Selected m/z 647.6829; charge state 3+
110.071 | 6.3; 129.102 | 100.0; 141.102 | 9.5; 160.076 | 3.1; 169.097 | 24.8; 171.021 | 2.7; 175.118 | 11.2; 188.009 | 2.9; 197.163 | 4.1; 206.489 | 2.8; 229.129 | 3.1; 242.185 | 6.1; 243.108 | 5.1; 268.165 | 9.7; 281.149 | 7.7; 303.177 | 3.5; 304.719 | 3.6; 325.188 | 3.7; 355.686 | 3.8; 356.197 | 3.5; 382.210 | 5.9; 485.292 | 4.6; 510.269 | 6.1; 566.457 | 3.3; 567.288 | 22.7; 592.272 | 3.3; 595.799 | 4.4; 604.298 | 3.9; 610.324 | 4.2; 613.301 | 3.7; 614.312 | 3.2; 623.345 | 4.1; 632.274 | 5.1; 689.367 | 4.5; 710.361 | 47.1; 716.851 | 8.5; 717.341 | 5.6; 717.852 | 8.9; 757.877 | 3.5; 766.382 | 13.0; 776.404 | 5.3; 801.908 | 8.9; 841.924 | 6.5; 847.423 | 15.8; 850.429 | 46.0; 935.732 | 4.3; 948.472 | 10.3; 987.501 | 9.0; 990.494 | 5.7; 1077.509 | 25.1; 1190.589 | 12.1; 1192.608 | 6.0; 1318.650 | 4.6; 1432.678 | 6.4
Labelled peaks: immonium H 110.071, internal-PA-CO 141.102, internal-PA 169.097, y1 175.118, b2 242.185, internal-NQ 243.108, internal-PAV 268.165, y2 303.177, y5++ 355.686, internal-PAVN 382.210, internal-PAVNQ 510.269, y14+++ 567.288, y9++ 595.799, y4 613.301, internal-PAVNQI 623.345, y5 710.361, y11++ 716.851, y12-NH3++ 757.877, y12++ 766.382, y13++ 801.908, y14-NH3++ 841.924, y6 847.423, y14++ 850.429, y7 948.472, y8 1077.509, y9 1190.589, y10 1318.650, y11 1432.678
Peptide candidates:
1. IKPAVNQIETHPYFQR - secure, 99%
PTMs: none
Formula: C89H137N25O24
Calculated monoisotopic mass: 1940.0268 Da
Bonds covered: 13 of 15
Order not fixed by the main ion series: I1-K2, Y13-F14

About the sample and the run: Sample origin: Arabidopsis thaliana. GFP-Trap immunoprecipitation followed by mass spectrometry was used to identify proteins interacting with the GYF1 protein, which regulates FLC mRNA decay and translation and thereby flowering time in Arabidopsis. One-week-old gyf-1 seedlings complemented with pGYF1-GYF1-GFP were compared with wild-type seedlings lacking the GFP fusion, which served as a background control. Sample details: material: seedlings; time: 1 week old; genotype: gyf-1 complemented with pGYF1-GYF1-GFP; treatment: GFP-Trap pull-down; extract: GFP-Trap immunoprecipitate, on-bead digest. Enzymatic digestion was performed using trypsin. The spectra come from Orbitrap Eclipse, and fragmentation was by HCD.